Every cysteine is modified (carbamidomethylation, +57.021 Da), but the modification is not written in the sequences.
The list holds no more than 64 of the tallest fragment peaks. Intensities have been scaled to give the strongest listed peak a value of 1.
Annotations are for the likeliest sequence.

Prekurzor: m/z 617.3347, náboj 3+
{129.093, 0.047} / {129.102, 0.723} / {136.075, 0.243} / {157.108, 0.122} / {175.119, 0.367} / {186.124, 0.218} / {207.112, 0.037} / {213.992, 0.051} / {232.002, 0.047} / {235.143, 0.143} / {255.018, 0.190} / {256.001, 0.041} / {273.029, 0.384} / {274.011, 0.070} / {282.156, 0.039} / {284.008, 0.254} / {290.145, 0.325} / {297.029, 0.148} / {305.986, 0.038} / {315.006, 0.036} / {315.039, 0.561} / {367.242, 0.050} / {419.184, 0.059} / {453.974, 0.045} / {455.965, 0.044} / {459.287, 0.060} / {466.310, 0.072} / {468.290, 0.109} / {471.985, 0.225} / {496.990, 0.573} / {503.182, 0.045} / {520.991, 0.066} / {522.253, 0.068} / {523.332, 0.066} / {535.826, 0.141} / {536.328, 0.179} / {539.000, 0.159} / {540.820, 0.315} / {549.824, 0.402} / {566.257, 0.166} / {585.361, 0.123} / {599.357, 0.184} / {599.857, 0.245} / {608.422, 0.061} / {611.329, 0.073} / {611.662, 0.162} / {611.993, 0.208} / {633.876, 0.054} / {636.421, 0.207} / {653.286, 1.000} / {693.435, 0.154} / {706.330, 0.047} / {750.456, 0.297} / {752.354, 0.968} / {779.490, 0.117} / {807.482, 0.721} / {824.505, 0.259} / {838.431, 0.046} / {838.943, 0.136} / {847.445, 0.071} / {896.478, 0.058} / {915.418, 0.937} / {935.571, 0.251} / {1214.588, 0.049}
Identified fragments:
m/z 653.286: y5
m/z 752.354: y6
m/z 915.418: y7
m/z 807.482: b9
m/z 549.824: b11²⁺
m/z 175.119: y1
m/z 290.145: y2
m/z 540.820: b11-H2O²⁺
m/z 750.456: b8
m/z 935.571: b10
m/z 599.857: b12²⁺ iso1
m/z 136.075: imm(Y)
m/z 186.124: internal GK
m/z 611.993: p-NH3³⁺ iso1
m/z 636.421: b6
m/z 599.357: b12²⁺
m/z 566.257: y4
m/z 611.662: p-NH3³⁺
m/z 693.435: b7
m/z 838.943: y16-NH3²⁺
m/z 157.108: y1-H2O
m/z 779.490: a9
m/z 468.290: b10²⁺
m/z 611.329: p-H2O³⁺
m/z 466.310: b4
m/z 847.445: y16²⁺
m/z 522.253: y8²⁺
m/z 523.332: b5
m/z 608.422: a6
m/z 459.287: b10-H2O²⁺
m/z 419.184: y3
m/z 633.876: b13-H2O²⁺
m/z 367.242: b3
m/z 1214.588: y11
m/z 838.431: b16²⁺
Proposed peptide: RPIVGLGGGKYVSFEDR, 0.99
PTMs: none; Formula: C83H132N24O24; Calculated mass: 1848.9846 Da; Error: -1.3 ppm; Species: Homo sapiens; Observed mass: 1848.982 Da; Order not fixed by the main ion series: P2-I3

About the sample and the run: Material from Homo sapiens was analysed. Digestion: trypsin. Tandem mass spectra were obtained by HCD.